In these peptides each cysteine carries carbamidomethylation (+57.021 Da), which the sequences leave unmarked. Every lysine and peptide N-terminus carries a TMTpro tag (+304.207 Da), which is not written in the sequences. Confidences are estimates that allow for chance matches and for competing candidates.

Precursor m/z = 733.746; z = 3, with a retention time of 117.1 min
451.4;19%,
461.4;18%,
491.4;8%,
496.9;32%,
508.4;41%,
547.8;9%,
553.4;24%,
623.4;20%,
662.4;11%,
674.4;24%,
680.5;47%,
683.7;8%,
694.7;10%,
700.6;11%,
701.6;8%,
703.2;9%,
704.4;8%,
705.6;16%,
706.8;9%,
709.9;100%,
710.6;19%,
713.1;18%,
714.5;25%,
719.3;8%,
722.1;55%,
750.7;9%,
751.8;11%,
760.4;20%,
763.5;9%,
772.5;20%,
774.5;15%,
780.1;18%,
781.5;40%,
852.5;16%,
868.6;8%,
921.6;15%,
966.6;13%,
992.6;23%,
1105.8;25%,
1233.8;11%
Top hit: IEQVFALQNATGDGK - 0.99
Intensity explained: 65%; Species: Homo sapiens
Annotated peaks:
| m/z | ion |
|---|---|
| 709.9 | b10++ |
| 680.5 | y4 |
| 508.4 | y2 |
| 781.5 | y5 |
| 496.9 | b6++ |
| 1105.8 | b7 |
| 674.4 | b9++ |
| 553.4 | b7++ |
| 992.6 | b6 |
| 760.4 | b11++ |
| 623.4 | y3 |
| 451.4 | y1 |
| 780.1 | b12-H2O++ |
| 852.5 | y6 |
| 921.6 | b5 |
| 774.5 | b4 |
| 966.6 | y7 |
| 1233.8 | b8 |
| 662.4 | y4-H2O |
| 547.8 | y8++ |
| 491.4 | y2-NH3 |

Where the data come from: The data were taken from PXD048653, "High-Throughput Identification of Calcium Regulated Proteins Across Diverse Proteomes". Sample source (organism): Homo sapiens. The sample: strain: HEK293T; material: cell lysate, soluble fraction after heating; treatment: thermal gradient 42-62 °C (PISA); fraction: 2. The protein sample was treated with trypsin for digestion. The peptide ions were fragmented by CID; the mass spectrometer was Orbitrap Eclipse. Expect fragment mass errors of up to 0.5 m/z.